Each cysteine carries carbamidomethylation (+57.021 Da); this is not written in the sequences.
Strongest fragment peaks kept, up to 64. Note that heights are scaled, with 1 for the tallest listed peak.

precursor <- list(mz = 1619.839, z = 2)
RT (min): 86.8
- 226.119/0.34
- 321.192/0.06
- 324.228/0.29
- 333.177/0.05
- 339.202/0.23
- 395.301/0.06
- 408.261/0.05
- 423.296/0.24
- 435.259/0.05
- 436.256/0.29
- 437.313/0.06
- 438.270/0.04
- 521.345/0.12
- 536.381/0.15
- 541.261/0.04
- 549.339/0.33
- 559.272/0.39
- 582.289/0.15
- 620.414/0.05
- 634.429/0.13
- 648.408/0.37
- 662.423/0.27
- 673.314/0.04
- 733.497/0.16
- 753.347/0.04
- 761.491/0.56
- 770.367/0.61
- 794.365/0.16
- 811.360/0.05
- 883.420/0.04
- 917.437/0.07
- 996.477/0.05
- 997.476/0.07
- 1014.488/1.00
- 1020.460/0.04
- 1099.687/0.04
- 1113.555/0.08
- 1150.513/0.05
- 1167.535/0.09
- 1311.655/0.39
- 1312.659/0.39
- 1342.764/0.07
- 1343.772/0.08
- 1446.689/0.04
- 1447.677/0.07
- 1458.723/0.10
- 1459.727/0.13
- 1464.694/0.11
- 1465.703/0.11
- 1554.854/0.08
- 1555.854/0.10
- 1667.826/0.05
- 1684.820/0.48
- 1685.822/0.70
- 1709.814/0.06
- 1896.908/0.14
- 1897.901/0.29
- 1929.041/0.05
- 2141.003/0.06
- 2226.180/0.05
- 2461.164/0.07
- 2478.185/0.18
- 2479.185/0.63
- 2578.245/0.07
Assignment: LPQPILVPLQNEPDPEFPTVPFPNPEEGK, firm, 99%
Elemental formula: C151H228N34O45; Bonds covered: 17 of 28; Protein match: Phosphoglucomutase/phosphomannomutase family protein (EHI_185280, C4M3Z6); Species: Entamoeba histolytica
Marked peaks:
- 226.119/0.34 [int. PQ]
- 321.192/0.06 [b3-H2O]
- 324.228/0.29 [int. PIL]
- 333.177/0.05 [y3]
- 339.202/0.23 [b3]
- 395.301/0.06 [none]
- 408.261/0.05 [a4]
- 423.296/0.24 [int. PILV]
- 435.259/0.05 [none]
- 436.256/0.29 [b4]
- 437.313/0.06 [none]
- 438.270/0.04 [int. VPLQ]
- 521.345/0.12 [a5]
- 536.381/0.15 [none]
- 541.261/0.04 [y5-H2O]
- 549.339/0.33 [b5]
- 559.272/0.39 [y5]
- 582.289/0.15 [int. PLQNE]
- 620.414/0.05 [none]
- 634.429/0.13 [a6]
- 648.408/0.37 [int. PQPILV]
- 662.423/0.27 [b6]
- 673.314/0.04 [y6]
- 733.497/0.16 [a7]
- 753.347/0.04 [y7-NH3]
- 761.491/0.56 [b7]
- 770.367/0.61 [y7]
- 794.365/0.16 [none]
- 811.360/0.05 [none]
- 883.420/0.04 [none]
- 917.437/0.07 [y8]
- 996.477/0.05 [y9-H2O]
- 997.476/0.07 [none]
- 1014.488/1.00 [y9]
- 1020.460/0.04 [none]
- 1099.687/0.04 [b10]
- 1113.555/0.08 [y10]
- 1150.513/0.05 [none]
- 1167.535/0.09 [none]
- 1311.655/0.39 [y12]
- 1312.659/0.39 [y12 13C]
- 1342.764/0.07 [b12]
- 1343.772/0.08 [b12 13C]
- 1446.689/0.04 [none]
- 1447.677/0.07 [none]
- 1458.723/0.10 [y13]
- 1459.727/0.13 [y13 13C]
- 1464.694/0.11 [none]
- 1465.703/0.11 [none]
- 1554.854/0.08 [b14]
- 1555.854/0.10 [b14 13C]
- 1667.826/0.05 [none]
- 1684.820/0.48 [y15]
- 1685.822/0.70 [y15 13C]
- 1709.814/0.06 [none]
- 1896.908/0.14 [y17]
- 1897.901/0.29 [y17 13C]
- 1929.041/0.05 [none]
- 2141.003/0.06 [none]
- 2226.180/0.05 [none]
- 2461.164/0.07 [y22-NH3]
- 2478.185/0.18 [y22]
- 2479.185/0.63 [none]
- 2578.245/0.07 [none]

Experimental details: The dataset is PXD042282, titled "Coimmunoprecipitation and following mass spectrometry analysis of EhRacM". The sample comes from Entamoeba histolytica HM-1:IMSS. Sample details: strain: HM-1:IMSS; material: trophozoites; genotype: empty vector (pEhEx-HA mock); treatment: DSP crosslinking; medium: BIS medium; extract: anti-HA co-immunoprecipitation eluate. The digestion used trypsin. The instrument used was Orbitrap Fusion Lumos.